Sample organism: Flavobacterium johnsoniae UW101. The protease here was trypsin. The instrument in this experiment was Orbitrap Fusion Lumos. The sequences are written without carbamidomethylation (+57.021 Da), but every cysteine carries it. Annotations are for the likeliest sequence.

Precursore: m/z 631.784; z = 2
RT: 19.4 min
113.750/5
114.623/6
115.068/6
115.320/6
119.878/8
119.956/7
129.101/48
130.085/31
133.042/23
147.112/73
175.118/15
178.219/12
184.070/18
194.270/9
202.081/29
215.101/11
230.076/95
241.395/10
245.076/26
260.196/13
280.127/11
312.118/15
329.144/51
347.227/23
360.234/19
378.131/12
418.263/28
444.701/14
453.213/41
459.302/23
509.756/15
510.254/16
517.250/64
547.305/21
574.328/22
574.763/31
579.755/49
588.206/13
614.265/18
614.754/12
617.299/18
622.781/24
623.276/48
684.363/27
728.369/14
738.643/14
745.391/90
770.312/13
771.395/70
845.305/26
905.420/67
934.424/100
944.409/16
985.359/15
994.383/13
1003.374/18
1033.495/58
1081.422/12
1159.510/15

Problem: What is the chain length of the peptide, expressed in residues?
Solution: The peptide is 11 residues long.

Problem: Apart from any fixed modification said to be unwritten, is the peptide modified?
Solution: Yes: dioxidation on M4.

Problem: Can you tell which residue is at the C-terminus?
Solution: Residue: lysine (K).

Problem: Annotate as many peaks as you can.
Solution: y1-H2O 129.101 | y1-NH3 130.085 | y1 147.112 | a2 202.081 | internal-DV 215.101 | b2 230.076 | y2 260.196 | b3-NH3 312.118 | b3 329.144 | y3 347.227 | internal-DVM[+31.9898] 378.131 | y4 418.263 | y9(2+) 517.250 | y5 547.305 | y10(2+) 574.763 | parent-H2O(2+) 622.781 | parent-NH3(2+) 623.276 | y6 684.363 | y7 771.395 | b7 845.305 | y8 934.424 | b9-H2O 985.359 | b9 1003.374 | y9 1033.495

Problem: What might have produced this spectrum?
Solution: NDVM[+31.9898]SHEASLK [90%]

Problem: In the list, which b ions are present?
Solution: b2, b3, b7 and b9.

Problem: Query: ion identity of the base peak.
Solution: m/z: 934.424 | Ion: y8 | Description: the last 8 residues (MSHEASLK), charge 1+